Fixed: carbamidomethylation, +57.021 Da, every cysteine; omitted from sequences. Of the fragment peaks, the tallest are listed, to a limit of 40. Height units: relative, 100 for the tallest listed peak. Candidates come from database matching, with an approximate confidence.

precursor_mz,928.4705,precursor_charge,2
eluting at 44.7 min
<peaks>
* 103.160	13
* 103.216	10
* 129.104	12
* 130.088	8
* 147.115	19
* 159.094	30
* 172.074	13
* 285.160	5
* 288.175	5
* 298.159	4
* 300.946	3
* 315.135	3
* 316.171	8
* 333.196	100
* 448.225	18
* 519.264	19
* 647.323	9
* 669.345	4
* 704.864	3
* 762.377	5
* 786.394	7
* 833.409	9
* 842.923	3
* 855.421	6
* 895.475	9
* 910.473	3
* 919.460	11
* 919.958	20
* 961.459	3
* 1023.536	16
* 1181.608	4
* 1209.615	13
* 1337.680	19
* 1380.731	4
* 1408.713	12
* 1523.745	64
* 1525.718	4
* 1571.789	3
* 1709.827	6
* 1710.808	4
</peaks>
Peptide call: GNLPVREEQWQADWK
Chance of being right: 99%
Formula: C83H122N24O25; Mass error: +13.5 ppm; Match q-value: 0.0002; Observed mass: 1854.926 Da; Order not fixed by the main ion series: G1-N2, P4-E8
Peak assignments:
129.104	y1-H2O
130.088	y1-NH3
147.115	y1
159.094	immonium W
172.074	b2
285.160	b3
315.135	int(QAD)
316.171	y2-NH3
333.196	y2
448.225	y3
519.264	y4
647.323	y5
669.345	b11(2+)
704.864	b12(2+)
762.377	b13(2+)
786.394	y12(2+)
833.409	y6
855.421	b14(2+)
895.475	b8
919.460	prec-H2O(2+)
919.958	prec-NH3(2+)
961.459	y7
1023.536	b9
1209.615	b10
1337.680	b11
1408.713	b12
1523.745	b13
1571.789	y12
1709.827	b14

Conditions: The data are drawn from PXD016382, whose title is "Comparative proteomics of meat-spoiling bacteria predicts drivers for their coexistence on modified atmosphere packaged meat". The sample: material: bacterial cells; medium: meat simulation medium; time: exponential growth phase. Digestion protease: trypsin. Instrument: Q Exactive HF-X, HCD.